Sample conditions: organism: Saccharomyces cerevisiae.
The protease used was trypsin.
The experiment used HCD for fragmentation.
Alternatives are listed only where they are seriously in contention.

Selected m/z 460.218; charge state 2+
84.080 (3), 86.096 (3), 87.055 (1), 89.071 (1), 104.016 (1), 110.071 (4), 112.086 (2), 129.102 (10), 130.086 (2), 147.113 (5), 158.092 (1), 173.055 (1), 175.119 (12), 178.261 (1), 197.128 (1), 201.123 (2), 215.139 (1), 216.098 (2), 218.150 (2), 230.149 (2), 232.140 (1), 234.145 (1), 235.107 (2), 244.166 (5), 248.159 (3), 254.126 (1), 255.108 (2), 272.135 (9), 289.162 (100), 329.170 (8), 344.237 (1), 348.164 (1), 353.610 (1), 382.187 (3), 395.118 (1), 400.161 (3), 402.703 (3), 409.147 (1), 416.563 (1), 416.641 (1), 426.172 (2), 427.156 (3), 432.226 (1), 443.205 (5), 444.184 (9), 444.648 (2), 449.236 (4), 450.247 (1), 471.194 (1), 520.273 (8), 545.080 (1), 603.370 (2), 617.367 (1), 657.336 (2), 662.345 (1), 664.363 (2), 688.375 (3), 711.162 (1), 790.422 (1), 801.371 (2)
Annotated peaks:
* 110.071 = imm H
* 112.086 = imm R-NH3
* 158.092 = y1-NH3
* 175.119 = y1
* 235.107 = a2
* 329.170 = y5++
* 400.161 = b3
* 402.703 = y6++
* 443.205 = a4
* 449.236 = y3
* 471.194 = b4
* 520.273 = y4
* 657.336 = y5
Interpretation: DFHAHHR
How sure: high, 95%
Mods: none
Calculated mass: 918.4209 Da
Cleavages seen: 5 of 6
Observed mass: 918.421 Da
Order taken from the database: none